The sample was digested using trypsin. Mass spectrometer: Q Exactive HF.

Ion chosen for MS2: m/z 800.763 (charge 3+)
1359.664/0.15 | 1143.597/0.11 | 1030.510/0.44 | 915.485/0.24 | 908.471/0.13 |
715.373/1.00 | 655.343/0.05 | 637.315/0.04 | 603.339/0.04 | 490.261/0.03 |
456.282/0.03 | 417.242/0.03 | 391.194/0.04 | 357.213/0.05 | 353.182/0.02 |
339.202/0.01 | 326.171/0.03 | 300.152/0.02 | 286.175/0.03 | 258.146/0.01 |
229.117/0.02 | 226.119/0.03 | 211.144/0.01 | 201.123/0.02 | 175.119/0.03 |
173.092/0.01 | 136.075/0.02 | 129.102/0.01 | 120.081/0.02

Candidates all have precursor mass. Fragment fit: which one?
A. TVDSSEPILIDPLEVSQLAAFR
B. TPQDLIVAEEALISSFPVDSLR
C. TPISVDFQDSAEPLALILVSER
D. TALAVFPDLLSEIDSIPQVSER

It's D: TALAVFPDLLSEIDSIPQVSER. Ion types: b and y; matched: 2 for A, 2 for B, 4 for C and 12 for D.

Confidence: 99%
Annotation: y1 +R = 175.119, y3 +SE = 391.194, y4 +V = 490.261, y6 +PQ = 715.373, y8 +SI = 915.485, y9 +D = 1030.510, y10 +I = 1143.597, y12 +SE = 1359.664, b2 +TA = 173.092, b3 +L = 286.175, b4 +A = 357.213, b5 +V = 456.282, b4-18 = 339.202, int LS = 201.123, int IP = 211.144, int PQ = 226.119, int DL = 229.117, int PDL = 326.171, immonium F = 120.081